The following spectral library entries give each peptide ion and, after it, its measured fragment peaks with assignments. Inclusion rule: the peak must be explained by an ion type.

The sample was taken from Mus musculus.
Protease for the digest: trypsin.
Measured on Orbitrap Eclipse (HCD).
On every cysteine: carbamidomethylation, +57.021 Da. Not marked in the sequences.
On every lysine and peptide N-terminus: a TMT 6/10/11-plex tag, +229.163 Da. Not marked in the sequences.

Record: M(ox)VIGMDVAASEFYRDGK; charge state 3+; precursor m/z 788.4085
120.0806 7 imm F
136.0755 11 imm Y
230.1698 100 tag ion
304.0957 9 int. GMD
358.2647 33 y1-H2O
376.2753 25 y1
377.2051 11 b1
412.2753 26 b2-CH4SO
417.1796 5 int. IGMD
433.2967 38 y2
448.2772 4 a2
476.2733 6 b2
507.7815 8 y6^2
525.3592 16 b3-CH4SO
548.3233 16 y3
582.3803 12 b4-CH4SO
589.3575 6 b3
646.3792 3 b4
686.8560 4 y10^2
687.3562 4 y10^2+i
687.3980 8 y4-NH3
713.4207 5 b5-CH4SO
736.3898 17 y11^2
736.8915 23 y11^2+i
767.0758 31 p-CH4SO^3
767.4099 77 p-CH4SO^3+i
828.4472 39 b6-CH4SO
850.4610 8 y5-NH3
887.9343 11 y14^2
888.4355 14 y14^2+i
892.4454 9 b6
927.5157 9 b7-CH4SO
944.4758 6 y15^2
994.0095 4 y16^2
994.5114 8 y16^2+i
997.5285 6 y6-NH3
1014.5547 4 y6
1069.5876 4 b9-CH4SO
1213.6050 4 y8-NH3
1230.6294 6 y8
1284.6390 4 y9-NH3
1285.6506 5 y9-NH3+i
1301.6637 8 y9
1302.6689 8 y9+i
1355.6777 3 y10-NH3
1372.7034 12 y10
1471.7712 5 y11
1586.7944 4 y12
1587.8004 4 y12+i
1774.8578 6 y14
1775.8591 11 y14+i
How sure: confident, 99%

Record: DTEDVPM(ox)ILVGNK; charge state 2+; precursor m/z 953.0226
169.1334 3 int. VP-CO
197.1282 3 int. VP
230.1699 88 tag ion
245.0951 9 int. PM(ox)
317.2019 3 a1
345.1968 23 b1
346.1241 3 int. TED
358.1793 4 int. PM(ox)I
376.2753 20 y1
418.2494 6 a2
446.2443 8 b2
471.2627 1 int. PM(ox)IL
473.2914 2 y2-NH3
490.3181 6 y2
547.2915 7 a3
547.3395 24 y3
575.2868 13 b3
646.4078 11 y4
662.3190 3 a4
672.3030 4 b4-H2O
690.3133 100 b4
759.4915 5 y5
761.3864 9 a5
771.3713 2 b5-H2O
789.3814 21 b5
872.5751 2 y6
886.4337 5 b6
969.4705 6 b7-CH4SO
970.4737 7 b7-CH4SO+i
1052.6636 6 y8-CH4SO
1053.6674 8 y8-CH4SO+i
1082.5551 2 b8-CH4SO
How sure: confident, 99%

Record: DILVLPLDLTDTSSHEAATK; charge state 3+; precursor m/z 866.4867
110.0713 33 imm H
171.0762 2 int. TS-H2O
183.1489 9 int. LP-CO
189.0867 2 int. TS
197.1031 3 int. SH-CO
201.1232 5 int. LD-CO
211.1439 5 int. LP
213.1596 2 int. LV
217.0816 5 int. TD
225.0979 8 int. SH
227.1752 2 int. IL
229.1180 4 int. LD
230.1700 34 tag ion
239.1136 4 int. HE-CO
249.0979 2 int. HE-H2O
267.1086 8 int. HE
312.1301 2 int. SSH
312.1551 3 int. DLT-H2O
320.1351 3 int. HEA-H2O
326.1708 44 int. PLD
330.1656 2 int. DLT
338.1458 2 int. HEA
345.1969 36 b1
354.1406 4 int. SHE
376.2755 25 y1
413.1777 2 int. TSSH
425.1777 2 int. SHEA
430.2859 14 a2
439.2549 9 int. LPLD
441.1726 2 int. SSHE
443.2527 7 y6^2
458.2807 41 b2
477.3230 26 y2
540.3019 2 int. PLDLT
543.3699 8 a3
548.3600 28 y3
571.3648 78 b3
580.8087 2 y9^2
619.3970 49 y4
638.3212 2 y10^2
642.4385 9 a4
655.3292 5 int. PLDLTD
670.4330 100 b4
730.4288 7 y5-H2O
745.3898 2 y12^2
748.4393 34 y5
755.5221 4 a5
783.5167 79 b5
880.5683 2 b6
885.4978 13 y6
972.5296 9 y7
993.6530 4 b7
1059.5610 8 y8
1108.6797 16 b8
1160.6084 5 y9
1221.7627 2 b9
1275.6351 4 y10
1376.6819 5 y11
1437.8368 2 b11
1489.7645 2 y12
1490.7655 2 y12+i
How sure: confident, 99%